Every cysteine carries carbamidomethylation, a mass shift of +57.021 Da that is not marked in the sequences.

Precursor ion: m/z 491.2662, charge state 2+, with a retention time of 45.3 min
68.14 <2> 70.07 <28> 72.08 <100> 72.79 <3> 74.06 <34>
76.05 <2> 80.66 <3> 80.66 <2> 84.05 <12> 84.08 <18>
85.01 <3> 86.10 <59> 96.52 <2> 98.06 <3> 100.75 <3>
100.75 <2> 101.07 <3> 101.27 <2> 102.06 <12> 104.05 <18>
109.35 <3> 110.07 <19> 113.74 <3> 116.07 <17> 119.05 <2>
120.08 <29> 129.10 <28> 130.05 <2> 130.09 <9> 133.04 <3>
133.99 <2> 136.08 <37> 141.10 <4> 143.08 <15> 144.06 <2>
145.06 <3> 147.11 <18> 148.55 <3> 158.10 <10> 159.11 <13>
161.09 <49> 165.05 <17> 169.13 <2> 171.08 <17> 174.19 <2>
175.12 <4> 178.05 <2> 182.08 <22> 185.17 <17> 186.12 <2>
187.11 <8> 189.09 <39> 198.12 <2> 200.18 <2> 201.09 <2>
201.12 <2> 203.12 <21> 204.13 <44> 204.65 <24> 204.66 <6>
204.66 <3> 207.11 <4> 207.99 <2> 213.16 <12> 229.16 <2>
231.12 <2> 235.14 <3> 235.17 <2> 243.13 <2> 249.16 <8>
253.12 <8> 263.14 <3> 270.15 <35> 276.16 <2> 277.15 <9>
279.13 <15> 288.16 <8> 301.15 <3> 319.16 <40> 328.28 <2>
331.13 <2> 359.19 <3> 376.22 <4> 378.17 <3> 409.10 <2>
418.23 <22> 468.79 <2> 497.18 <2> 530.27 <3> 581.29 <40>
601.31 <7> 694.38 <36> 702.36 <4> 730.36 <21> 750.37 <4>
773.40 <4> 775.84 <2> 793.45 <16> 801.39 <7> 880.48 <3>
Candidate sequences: {"TSVLYVDGK": "99%"}
Intensity explained: 62% | Backbone bonds with an ion: 8 of 8 | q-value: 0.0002 | Order taken from the database: none
Annotation:
mz,ion
147.11,y1
204.13,y2
319.16,y3
418.23,y4
581.29,y5
694.38,y6
793.45,y7
880.48,y8
189.09,b2
288.16,b3
129.10,y1-H2O
130.09,y1-NH3
186.12,y2-H2O
187.11,y2-NH3
301.15,y3-H2O
171.08,b2-H2O
270.15,b3-H2O
74.06,a1
161.09,a2
185.17,int. VL-CO
213.16,int. VL
235.14,int. YV-CO
249.16,int. LY-CO
263.14,int. YV
277.15,int. LY
376.22,int. VLY
378.17,int. YVD
72.08,Imm-V
84.08,Imm-K-NH3
86.10,Imm-L/I
136.08,Imm-Y

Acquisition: Protease for the digest: trypsin. The instrument in this experiment was Q Exactive.